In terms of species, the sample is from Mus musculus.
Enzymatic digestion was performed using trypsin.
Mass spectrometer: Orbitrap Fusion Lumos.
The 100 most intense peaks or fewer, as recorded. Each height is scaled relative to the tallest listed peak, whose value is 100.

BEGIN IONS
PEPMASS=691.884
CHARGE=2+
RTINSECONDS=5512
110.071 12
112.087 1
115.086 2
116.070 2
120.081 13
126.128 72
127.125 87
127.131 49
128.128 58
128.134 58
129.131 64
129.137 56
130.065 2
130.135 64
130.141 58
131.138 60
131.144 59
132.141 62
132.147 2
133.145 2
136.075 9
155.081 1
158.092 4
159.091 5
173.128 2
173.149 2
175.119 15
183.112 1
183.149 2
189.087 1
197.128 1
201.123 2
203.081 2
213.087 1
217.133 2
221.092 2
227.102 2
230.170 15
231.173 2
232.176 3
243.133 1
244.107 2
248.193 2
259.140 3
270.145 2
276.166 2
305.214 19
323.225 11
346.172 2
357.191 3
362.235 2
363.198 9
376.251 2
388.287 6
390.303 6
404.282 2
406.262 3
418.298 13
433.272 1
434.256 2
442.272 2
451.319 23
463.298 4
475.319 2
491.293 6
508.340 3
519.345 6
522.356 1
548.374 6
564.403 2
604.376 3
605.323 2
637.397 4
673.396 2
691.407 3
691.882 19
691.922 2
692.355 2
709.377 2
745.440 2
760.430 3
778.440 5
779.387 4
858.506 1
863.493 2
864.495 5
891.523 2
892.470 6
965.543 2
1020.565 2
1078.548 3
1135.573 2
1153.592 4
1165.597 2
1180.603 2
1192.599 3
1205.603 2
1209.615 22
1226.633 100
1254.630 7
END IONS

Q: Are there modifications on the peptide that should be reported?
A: Yes, the peptide is modified: a TMTpro tag on the N-terminus.

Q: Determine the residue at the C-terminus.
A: Arginine, symbol R.

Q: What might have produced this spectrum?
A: (+304.21)-WLSSLESTR (99%)

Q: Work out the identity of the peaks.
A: y1 at 175.119, y2 at 276.166, y3 at 363.198, y5 at 605.323, y7 at 779.387, y8 at 892.470, b1 at 491.293, b2 at 604.376, b4 at 778.440, b5 at 891.523, b6 at 1020.565, y1-NH3 at 158.092, y2-NH3 at 259.140, y3-NH3 at 346.172, b3-H2O at 673.396, b4-H2O at 760.430, a1 at 463.298, precursor++ at 691.882, R-NH3 immonium at 112.087, W immonium at 159.091, tag ion at 305.214, tag reporter at 126.128, tag reporter at 127.125, tag reporter at 127.131, tag reporter at 128.128, tag reporter at 128.134, tag reporter at 129.131, tag reporter at 129.137, tag reporter at 130.135, tag reporter at 130.141, tag reporter at 131.138, tag reporter at 131.144, tag reporter at 132.141, tag reporter at 132.147, tag reporter at 133.145

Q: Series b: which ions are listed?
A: b1, b2, b4, b5 and b6.

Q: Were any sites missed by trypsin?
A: The peptide contains none.